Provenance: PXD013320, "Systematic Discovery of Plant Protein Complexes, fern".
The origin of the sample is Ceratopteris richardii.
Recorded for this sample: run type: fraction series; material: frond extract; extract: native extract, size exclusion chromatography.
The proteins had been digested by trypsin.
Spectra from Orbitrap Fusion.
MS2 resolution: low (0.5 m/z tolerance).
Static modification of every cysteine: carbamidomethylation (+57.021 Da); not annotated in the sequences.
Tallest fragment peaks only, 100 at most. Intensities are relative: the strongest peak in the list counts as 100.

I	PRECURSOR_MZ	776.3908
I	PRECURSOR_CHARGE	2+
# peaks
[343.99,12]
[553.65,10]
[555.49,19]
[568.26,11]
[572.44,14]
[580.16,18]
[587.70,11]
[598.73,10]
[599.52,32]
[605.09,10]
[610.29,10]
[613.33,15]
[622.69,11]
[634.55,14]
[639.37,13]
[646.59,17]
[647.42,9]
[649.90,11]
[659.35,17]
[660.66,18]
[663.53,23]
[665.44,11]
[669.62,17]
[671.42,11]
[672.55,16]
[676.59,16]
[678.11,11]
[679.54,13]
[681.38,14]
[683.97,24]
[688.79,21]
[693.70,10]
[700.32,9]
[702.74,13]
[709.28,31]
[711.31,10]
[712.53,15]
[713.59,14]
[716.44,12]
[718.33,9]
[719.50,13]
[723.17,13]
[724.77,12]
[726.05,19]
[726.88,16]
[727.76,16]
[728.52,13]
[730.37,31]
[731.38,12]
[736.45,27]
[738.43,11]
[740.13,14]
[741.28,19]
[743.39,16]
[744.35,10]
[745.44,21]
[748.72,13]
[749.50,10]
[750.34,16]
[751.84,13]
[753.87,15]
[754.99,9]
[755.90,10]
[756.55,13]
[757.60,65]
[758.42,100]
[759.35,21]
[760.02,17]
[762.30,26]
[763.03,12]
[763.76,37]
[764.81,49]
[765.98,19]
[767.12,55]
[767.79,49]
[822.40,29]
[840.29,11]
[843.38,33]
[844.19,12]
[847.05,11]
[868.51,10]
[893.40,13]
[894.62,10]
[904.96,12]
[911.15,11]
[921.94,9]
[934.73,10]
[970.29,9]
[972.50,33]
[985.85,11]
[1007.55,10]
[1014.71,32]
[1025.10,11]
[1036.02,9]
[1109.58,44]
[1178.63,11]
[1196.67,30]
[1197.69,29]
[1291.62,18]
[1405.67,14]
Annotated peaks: y6 659.35, y7 730.37, y8 843.38, y9 972.50, y10 1109.58, y10++ 555.49, b3 343.99, b5 580.16, b6 709.28, b7 822.40, b8 893.40, b9 1007.55, b11 1178.63, b12 1291.62, b13 1405.67, prec-H2O++ 767.12, y7 M+1 731.38, y8 M+1 844.19
Candidates, best first:
- [Acetyl]-ATEVHELANGNLNK, 0.99
Monoisotopic mass: 1550.7689 Da
Precursor mass error: -1.2 ppm
Bond coverage: 10 of 13
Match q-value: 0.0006
Measured neutral mass: 1550.767 Da
Residues whose order the peaks leave open: A1-E3, G10-N11